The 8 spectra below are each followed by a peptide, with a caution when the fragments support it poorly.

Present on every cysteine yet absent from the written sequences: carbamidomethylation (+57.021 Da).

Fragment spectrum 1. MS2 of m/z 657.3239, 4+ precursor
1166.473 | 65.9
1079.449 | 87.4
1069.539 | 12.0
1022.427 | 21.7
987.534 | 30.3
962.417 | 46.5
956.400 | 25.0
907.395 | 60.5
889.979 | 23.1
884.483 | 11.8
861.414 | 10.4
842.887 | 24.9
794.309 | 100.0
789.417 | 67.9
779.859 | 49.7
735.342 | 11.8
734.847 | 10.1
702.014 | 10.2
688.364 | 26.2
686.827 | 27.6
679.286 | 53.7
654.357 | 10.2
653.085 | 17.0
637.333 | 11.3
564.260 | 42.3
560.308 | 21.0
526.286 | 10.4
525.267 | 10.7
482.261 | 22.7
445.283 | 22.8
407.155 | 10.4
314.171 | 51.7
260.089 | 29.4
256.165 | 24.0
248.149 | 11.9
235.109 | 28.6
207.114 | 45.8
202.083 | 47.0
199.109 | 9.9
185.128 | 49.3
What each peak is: 564.26 is y4; 679.29 is y5; 794.31 is y6; 907.40 is y7; 1022.43 is y8; 1079.45 is y9; 1166.47 is y10; 260.09 is int SGD; 407.16 is int FSGD
First choice: (+42.01)-SLEEKIGCLLKFSGDLDDQTCR
Match probability: 0.90
Modifications: acetylation on the N-terminus; Molecular formula: C110H180N30O40S2; Residues the ladder does not order: S1-F12, Q19-R22

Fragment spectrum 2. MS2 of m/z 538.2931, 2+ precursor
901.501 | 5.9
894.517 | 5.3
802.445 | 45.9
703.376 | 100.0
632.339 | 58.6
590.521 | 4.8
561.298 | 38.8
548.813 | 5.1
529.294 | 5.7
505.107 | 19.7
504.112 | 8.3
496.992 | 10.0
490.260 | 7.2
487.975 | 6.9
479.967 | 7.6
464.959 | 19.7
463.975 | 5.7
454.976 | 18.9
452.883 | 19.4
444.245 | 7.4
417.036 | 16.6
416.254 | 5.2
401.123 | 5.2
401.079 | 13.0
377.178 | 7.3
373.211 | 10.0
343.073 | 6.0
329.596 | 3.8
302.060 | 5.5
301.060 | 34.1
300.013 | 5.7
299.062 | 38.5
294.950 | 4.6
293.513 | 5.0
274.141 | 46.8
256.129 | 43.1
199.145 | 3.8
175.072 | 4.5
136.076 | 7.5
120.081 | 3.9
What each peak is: 377.18 is y3; 490.26 is y4; 561.30 is y5; 632.34 is y6; 703.38 is y7; 802.45 is y8; 901.50 is y9; 175.07 is b2; 274.14 is b3; 373.21 is b4; 444.25 is b5; 256.13 is b3-H2O; 416.25 is a5; 529.29 is parent-H2O++; 199.15 is int VV
First choice: SSVVAAALSDR
Match probability: 0.99
Modifications: none; Molecular formula: C44H78N14O17; Residues the ladder does not order: S9-R11

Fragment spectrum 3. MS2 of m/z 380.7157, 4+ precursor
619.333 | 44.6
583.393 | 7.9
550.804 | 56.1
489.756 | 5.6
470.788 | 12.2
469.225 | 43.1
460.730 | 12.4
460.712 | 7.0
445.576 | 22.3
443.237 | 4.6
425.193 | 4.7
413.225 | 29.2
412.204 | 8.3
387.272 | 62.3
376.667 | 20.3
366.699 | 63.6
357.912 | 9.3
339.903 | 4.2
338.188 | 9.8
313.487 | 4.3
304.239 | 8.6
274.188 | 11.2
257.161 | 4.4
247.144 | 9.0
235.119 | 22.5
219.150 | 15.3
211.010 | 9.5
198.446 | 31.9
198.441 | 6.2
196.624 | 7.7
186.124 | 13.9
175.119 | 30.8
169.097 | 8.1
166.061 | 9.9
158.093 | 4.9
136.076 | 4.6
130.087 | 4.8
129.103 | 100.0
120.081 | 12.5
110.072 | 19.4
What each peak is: 175.12 is y1; 274.19 is y2; 387.27 is y3; 583.39 is y5; 470.79 is y8++; 550.80 is y9++; 619.33 is y10++; 413.23 is y10+++; 445.58 is y11+++; 186.12 is b2; 412.20 is b7++; 469.23 is b8++; 158.09 is y1-NH3; 257.16 is y2-NH3; 169.10 is b2-NH3; 460.71 is b8-NH3++; 235.12 is int PH; 110.07 is immonium H
First choice: GKPHCSRNPVLVR
Match probability: 0.99
Modifications: only the fixed ones; Molecular formula: C64H110N24O17S; Residues the ladder does not order: G1-K2, S6-R7, P9-V10

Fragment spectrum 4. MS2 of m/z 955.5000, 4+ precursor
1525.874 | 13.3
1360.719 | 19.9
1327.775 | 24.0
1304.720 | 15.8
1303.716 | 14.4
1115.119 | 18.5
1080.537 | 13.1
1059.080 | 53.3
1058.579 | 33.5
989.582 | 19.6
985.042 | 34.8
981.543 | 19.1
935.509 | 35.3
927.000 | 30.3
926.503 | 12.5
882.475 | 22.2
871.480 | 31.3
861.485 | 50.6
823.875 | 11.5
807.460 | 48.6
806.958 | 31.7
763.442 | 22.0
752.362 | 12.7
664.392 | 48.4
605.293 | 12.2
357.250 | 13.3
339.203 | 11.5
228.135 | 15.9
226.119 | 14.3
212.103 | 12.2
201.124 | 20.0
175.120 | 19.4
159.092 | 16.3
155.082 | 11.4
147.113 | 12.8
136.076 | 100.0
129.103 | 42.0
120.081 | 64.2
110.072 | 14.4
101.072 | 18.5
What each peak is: 175.12 is y1; 861.49 is y7; 989.58 is y8; 1327.78 is y11; 664.39 is y11++; 1525.87 is y13; 763.44 is y13++; 806.96 is y14++; 871.48 is y15++; 935.51 is y16++; 985.04 is y17++; 1058.58 is y18++; 1115.12 is y19++; 1360.72 is y24++; 926.50 is y16-H2O++; 927.00 is y16-NH3++; 155.08 is b2-H2O; 1080.54 is b10-H2O; 201.12 is int TV; 226.12 is int PQ; 228.14 is int VQ; 339.20 is int PQI; 605.29 is int PGSSYI; 101.07 is immonium Q; 120.08 is immonium F; 136.08 is immonium Y; 807.46 is y14++ 13C; 1059.08 is y18++ 13C
First choice: TATVNFITSYPGSSYIFVQESPTPQIKPEYLALR as its M+1 isotope
Match probability: 0.85
Lower-ranked matches: TATVN(+0.98)FITSYPGSSYIFVQESPTPQIKPEYLALR, probability 0.05
Deamidation and a 13C precursor both add about 1 Da.
Modifications: none; Molecular formula: C177H269N41O53; Residues the ladder does not order: T1-Y10, P11-Y15, P22-T23, P24-I26, P28-L33

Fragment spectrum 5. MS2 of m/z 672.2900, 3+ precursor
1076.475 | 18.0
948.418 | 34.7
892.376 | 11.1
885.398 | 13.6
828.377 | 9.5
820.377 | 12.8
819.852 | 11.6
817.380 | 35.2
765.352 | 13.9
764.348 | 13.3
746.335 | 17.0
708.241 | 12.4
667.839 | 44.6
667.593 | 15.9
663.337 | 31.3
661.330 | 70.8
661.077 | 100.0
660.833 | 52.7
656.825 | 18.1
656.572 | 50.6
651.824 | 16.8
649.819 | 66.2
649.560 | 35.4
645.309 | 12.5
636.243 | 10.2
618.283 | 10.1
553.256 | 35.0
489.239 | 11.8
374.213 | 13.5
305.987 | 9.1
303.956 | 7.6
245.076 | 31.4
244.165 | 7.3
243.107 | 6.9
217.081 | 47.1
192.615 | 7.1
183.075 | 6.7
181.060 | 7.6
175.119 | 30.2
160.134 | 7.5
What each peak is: 175.12 is y1; 374.21 is y3; 489.24 is y4; 618.28 is y5; 746.34 is y6; 817.38 is y7; 948.42 is y8; 1076.48 is y9; 764.35 is y13++; 828.38 is y14++; 245.08 is b2; 217.08 is a2
First choice: DEN(+0.98)QSINHQMAQEDAQR
Match probability: 0.65
Lower-ranked matches: DENQSINHQMAQEDAQR as its M+1 isotope, probability 0.30

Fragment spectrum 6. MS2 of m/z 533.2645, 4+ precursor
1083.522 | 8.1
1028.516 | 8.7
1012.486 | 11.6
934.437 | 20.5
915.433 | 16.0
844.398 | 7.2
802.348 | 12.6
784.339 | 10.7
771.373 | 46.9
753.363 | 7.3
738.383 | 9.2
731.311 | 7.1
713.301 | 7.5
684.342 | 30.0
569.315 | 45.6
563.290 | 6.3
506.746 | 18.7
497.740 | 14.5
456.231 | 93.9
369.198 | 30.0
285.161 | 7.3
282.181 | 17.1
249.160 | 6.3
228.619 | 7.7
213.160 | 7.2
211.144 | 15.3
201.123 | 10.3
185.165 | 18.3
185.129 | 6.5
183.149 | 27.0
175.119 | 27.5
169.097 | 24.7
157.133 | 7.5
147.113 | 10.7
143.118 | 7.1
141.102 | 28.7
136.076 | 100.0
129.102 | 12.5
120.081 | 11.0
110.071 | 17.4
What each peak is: 175.12 is y1; 369.20 is y3; 456.23 is y4; 228.62 is y4++; 569.32 is y5; 285.16 is y5++; 684.34 is y6; 771.37 is y7; 934.44 is y8; 169.10 is b2; 282.18 is b3; 1012.49 is b10; 506.75 is b10++; 1083.52 is b11; 753.36 is y7-H2O; 497.74 is b10-H2O++; 141.10 is a2; 157.13 is int LA-CO; 183.15 is int PL-CO; 185.13 is int LA; 201.12 is int LS; 211.14 is int PL; 110.07 is immonium H; 120.08 is immonium F; 136.08 is immonium Y
First choice: APLASFNHSSALYSN(+0.98)LSGHR
Match probability: 0.99
Modifications: deamidation on N15; Molecular formula: C93H140N28O30; Residues the ladder does not order: A1-P2, A4-S10, G18-H19

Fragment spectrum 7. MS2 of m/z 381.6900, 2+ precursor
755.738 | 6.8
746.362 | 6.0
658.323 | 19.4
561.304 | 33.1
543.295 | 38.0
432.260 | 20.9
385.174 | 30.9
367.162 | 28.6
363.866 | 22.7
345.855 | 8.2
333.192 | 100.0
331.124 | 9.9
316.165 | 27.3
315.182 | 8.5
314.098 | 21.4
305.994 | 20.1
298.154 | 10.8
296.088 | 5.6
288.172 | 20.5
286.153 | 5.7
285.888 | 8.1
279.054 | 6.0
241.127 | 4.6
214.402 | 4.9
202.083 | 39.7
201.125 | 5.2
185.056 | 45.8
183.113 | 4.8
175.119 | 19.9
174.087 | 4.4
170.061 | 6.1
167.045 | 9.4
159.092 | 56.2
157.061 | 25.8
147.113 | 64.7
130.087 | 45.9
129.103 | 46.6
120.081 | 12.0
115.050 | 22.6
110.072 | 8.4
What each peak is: 147.11 is y1; 333.19 is y2; 432.26 is y3; 561.30 is y4; 202.08 is b2; 331.12 is b3; 129.10 is y1-H2O; 130.09 is y1-NH3; 315.18 is y2-H2O; 316.17 is y2-NH3; 543.30 is y4-H2O; 658.32 is y5-NH3; 185.06 is b2-NH3; 314.10 is b3-NH3; 174.09 is a2; 286.15 is int VW; 159.09 is immonium W
First choice: SNEVWK
Match probability: 0.98
Modifications: none; Molecular formula: C34H51N9O11; Residues the ladder does not order: S1-N2

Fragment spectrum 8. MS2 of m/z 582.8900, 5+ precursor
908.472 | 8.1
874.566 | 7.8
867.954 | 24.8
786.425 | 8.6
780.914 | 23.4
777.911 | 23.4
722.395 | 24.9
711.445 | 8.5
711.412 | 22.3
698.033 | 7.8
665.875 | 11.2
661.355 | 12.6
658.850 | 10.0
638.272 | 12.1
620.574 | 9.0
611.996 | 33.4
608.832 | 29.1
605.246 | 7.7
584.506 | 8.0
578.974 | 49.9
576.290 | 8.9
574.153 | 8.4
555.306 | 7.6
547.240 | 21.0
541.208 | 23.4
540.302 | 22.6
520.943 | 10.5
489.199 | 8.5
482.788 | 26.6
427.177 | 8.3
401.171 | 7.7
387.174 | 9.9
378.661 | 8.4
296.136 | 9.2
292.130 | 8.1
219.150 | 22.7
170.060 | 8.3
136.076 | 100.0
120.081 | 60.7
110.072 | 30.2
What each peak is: 482.79 is y9++; 540.30 is y10++; 608.83 is y11++; 722.40 is y13++; 786.43 is y14++; 867.95 is y15++; 578.97 is y15+++; 612.00 is y16+++; 296.14 is b3; 427.18 is b4; 638.27 is b6; 401.17 is b7++; 777.91 is y14-NH3++; 292.13 is int YQ; 110.07 is immonium H; 120.08 is immonium F; 136.08 is immonium Y
First choice: TGHMPNYQ(+0.98)FVYQNLHDVSVPGPRPR
Match probability: 0.60
Lower-ranked matches: TGHMPNYQFVYQNLHDVSVPGPRPR as its M+1 isotope, probability 0.25
Deamidation and a 13C precursor both add about 1 Da.

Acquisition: The origin of the sample is Homo sapiens. Proteolysis was carried out with trypsin. The fragments were produced by HCD.